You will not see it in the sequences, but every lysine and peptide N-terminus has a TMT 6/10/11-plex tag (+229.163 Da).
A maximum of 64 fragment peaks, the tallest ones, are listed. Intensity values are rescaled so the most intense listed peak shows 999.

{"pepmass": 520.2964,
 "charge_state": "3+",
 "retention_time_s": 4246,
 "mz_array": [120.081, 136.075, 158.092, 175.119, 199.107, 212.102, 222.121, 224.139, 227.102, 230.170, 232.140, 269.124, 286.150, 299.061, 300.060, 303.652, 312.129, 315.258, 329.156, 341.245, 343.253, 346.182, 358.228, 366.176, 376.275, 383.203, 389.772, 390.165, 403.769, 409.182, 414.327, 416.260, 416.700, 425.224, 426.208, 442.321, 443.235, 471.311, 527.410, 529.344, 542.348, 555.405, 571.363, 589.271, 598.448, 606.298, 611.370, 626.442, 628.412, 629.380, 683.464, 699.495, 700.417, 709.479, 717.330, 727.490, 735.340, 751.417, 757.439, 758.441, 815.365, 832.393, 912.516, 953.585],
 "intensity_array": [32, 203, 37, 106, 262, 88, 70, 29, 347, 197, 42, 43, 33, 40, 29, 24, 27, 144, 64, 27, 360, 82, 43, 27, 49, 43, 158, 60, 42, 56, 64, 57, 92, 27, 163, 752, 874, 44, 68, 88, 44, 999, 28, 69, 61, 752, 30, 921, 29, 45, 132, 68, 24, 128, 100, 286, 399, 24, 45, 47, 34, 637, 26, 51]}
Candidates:
1) IVLATPEYPNGR: very strong, 99%
Modifications: only the fixed ones
Formula: C68[13C]4H116N17[15N]O20
Theoretical neutral mass: 1557.8718 Da
Matched intensity: 87%
From protein: Acetyl-CoA carboxylase, isoform A (Acc, A1Z784)
Protein positions: 1795-1806
Organism: Drosophila melanogaster
Neutral mass: 1557.867 Da
Order taken from the database: none
Assigned peaks:
  136.075 imm Y
  158.092 y_1-NH3
  175.119 y_1
  199.107 int TP
  212.102 int PN
  222.121 y_4²⁺
  227.102 int PE
  230.170 tag ion
  232.140 y_2
  269.124 int PNG
  303.652 y_5²⁺
  315.258 a_1
  329.156 y_3-NH3
  343.253 b_1
  346.182 y_3
  390.165 int PEY
  414.327 a_2
  416.700 y_7²⁺
  425.224 y_4-H2O
  426.208 y_4-NH3
  442.321 b_2
  443.235 y_4
  527.410 a_3
  555.405 b_3
  589.271 y_5-NH3
  598.448 a_4
  606.298 y_5
  626.442 b_4
  699.495 a_5
  709.479 b_5-H2O
  717.330 y_6-H2O
  727.490 b_5
  735.340 y_6
  815.365 y_7-NH3
  832.393 y_7
  953.585 b_7

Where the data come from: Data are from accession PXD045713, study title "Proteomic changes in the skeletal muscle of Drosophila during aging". Organism: Drosophila melanogaster. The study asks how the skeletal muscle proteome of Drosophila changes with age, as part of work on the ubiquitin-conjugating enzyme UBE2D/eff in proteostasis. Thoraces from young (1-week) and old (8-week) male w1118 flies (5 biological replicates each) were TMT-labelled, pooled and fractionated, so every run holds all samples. Sample conditions: run type: fraction series; strain: w1118; material: thorax (skeletal muscle), male; mixed conditions: age 1 week and 8 weeks; fraction: 2. Proteins were digested with trypsin. Fragment spectra were generated by HCD and measured on Orbitrap Fusion.